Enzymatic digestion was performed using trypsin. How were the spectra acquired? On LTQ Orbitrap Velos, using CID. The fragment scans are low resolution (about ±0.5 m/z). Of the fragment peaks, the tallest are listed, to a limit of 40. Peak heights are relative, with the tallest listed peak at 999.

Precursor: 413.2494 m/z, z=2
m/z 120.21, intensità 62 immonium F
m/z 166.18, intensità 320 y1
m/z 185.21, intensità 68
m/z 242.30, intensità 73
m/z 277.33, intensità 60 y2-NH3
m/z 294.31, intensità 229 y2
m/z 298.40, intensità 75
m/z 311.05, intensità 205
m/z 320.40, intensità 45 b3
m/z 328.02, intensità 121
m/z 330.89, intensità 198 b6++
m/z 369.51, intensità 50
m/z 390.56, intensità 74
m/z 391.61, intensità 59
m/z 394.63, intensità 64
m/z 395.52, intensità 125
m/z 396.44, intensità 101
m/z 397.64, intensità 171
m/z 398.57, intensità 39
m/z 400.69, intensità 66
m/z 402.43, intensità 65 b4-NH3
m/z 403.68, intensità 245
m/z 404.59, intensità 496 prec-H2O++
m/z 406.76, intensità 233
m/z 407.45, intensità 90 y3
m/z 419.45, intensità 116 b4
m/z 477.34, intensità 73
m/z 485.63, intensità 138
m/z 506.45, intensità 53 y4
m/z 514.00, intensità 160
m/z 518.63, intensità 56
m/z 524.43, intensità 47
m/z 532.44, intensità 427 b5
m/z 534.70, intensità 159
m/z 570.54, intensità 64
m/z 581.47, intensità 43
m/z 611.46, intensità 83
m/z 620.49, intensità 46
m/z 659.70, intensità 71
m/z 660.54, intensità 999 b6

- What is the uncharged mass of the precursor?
  The calculation (m/z − 1.00728) × 2 returns 824.484 Da.

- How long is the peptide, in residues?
  Number of residues: 7.

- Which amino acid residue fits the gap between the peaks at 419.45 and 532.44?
  The spacing of 112.99 matches leucine or isoleucine (L/I), whose residue mass is 113.08.

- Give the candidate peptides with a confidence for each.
  1. K(+6)GQVIQF	probable

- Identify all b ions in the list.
  b3, b4, b5 and b6.

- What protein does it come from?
  Large ribosomal subunit protein eL42 (RPL36A, P83881), residues 100 to 106 (shared; other genes: 1).